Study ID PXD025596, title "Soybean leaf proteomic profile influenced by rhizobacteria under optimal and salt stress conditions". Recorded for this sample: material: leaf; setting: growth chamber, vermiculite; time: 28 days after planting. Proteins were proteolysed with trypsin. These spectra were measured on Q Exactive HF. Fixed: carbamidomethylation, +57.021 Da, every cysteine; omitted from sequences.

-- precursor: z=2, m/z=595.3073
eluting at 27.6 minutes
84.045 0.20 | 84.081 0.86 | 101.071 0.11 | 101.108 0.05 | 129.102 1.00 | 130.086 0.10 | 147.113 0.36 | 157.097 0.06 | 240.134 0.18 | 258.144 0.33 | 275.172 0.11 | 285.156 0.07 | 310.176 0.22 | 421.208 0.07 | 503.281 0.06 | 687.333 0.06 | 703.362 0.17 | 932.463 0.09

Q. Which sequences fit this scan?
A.
* KETQAEVEQK 99%

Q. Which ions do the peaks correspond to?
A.
147.113 y(1) +K
275.172 y(2) +Q
503.281 y(4) +VE
703.362 y(6) +AE
932.463 y(8) +TQ
258.144 b(2) +KE
687.333 b(6)
129.102 y(1)-H2O
130.086 y(1)-NH3
240.134 b(2)-H2O
101.108 a(1)
84.045 E-H2O immonium
84.081 K-NH3 immonium
101.071 Q immonium

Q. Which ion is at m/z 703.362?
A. m/z 703.362 is due to y(6), that is, the last 6 residues (AEVEQK), charge 1+.

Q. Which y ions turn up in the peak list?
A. y1, y2, y4, y6 and y8.

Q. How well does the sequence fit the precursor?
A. Calc. m/z 595.3066, error +1.2 ppm.